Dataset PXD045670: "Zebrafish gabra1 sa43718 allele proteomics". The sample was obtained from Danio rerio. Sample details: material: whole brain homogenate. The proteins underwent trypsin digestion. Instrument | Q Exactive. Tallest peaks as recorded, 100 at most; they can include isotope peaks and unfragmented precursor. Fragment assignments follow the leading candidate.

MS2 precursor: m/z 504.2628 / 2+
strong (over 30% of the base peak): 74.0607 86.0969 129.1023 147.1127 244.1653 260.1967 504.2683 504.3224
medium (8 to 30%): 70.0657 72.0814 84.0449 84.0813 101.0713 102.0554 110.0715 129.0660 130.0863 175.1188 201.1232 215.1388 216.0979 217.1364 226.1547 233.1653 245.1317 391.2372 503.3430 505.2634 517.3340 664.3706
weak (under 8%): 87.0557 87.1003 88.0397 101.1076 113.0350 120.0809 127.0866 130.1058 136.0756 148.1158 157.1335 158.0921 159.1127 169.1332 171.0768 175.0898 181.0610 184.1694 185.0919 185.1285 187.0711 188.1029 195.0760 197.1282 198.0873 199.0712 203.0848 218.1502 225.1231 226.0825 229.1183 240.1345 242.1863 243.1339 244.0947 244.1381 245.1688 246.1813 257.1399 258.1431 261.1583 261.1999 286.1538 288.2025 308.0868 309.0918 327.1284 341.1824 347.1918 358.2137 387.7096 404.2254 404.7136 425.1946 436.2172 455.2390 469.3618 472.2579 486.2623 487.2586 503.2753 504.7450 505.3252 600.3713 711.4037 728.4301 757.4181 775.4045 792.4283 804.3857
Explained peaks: 147.1127 y1 | 260.1967 y2 | 517.3340 y5 | 664.3706 y6 | 792.4283 y7 | 216.0979 b2 | 129.1023 y1-H2O | 130.0863 y1-NH3 | 242.1863 y2-H2O | 600.3713 y6-CH4SO | 728.4301 y7-CH4SO | 775.4045 y7-NH3 | 387.7096 y7-H2O^2 | 198.0873 b2-H2O | 199.0712 b2-NH3 | 327.1284 b3-NH3 | 74.0607 a1 | 188.1029 a2 | 240.1345 int GSI-H2O | 258.1431 int GSI | 84.0449 Imm-Q-NH3 | 84.0813 Imm-K-NH3 | 86.0969 Imm-L/I | 87.0557 Imm-N | 101.0713 Imm-Q | 101.1076 Imm-K | 87.1003 Imm-L/I M+1 | 130.1058 y1-H2O M+1 | 148.1158 y1 M+1 | 261.1999 y2 M+1
Peptide matches: {"TNQM(+15.99)GSIIK": 0.99}
Modified residues: oxidation on M4; Molecular formula: C41H74N12O15S; Matched intensity: 42%; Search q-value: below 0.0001; Residues whose order the peaks leave open: T1-N2, G5-I7